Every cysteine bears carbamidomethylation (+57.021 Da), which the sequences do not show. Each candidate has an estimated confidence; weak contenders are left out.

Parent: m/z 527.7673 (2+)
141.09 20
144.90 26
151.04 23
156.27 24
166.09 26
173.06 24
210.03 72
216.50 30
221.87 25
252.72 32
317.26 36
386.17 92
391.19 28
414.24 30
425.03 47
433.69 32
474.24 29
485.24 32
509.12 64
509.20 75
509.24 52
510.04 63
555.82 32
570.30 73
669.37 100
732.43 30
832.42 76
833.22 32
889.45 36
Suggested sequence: MPIEVVYGF, probability 95%
Elemental formula: C51H75N9O13S; Matched intensity: 35%; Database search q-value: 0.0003; From protein: Fumarate hydratase class II (fumC, P64172); Residues: 39-47; Species: Staphylococcus aureus; Cleavage: one end was not made by the enzyme
Assigned peaks: 166.09 [y1]; 386.17 [y3]; 485.24 [y4]; 570.30 [b5]; 669.37 [b6]; 832.42 [b7]; 889.45 [b8]

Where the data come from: Biological source: Staphylococcus aureus. Activity-based protein profiling was used to find active retaining glycosidases in methicillin-resistant Staphylococcus aureus as possible drug targets. Live USA300 JE2 cells were labelled with a cocktail of three biotinylated glycosidase probes or with DMSO vehicle, in three biological replicates, and the probe-bound proteins were enriched on streptavidin and identified by LC-MS/MS. Candidate enzymes were then tested by CRISPRi silencing for growth, biofilm formation and virulence. Sample conditions: strain: USA300 JE2; material: cells; medium: tryptic soy agar with 100 mM MgCl2; time: 24 h growth; extract: streptavidin enrichment of probe-labelled proteins. The enzyme used for digestion was trypsin. Acquired on LTQ Orbitrap with CID.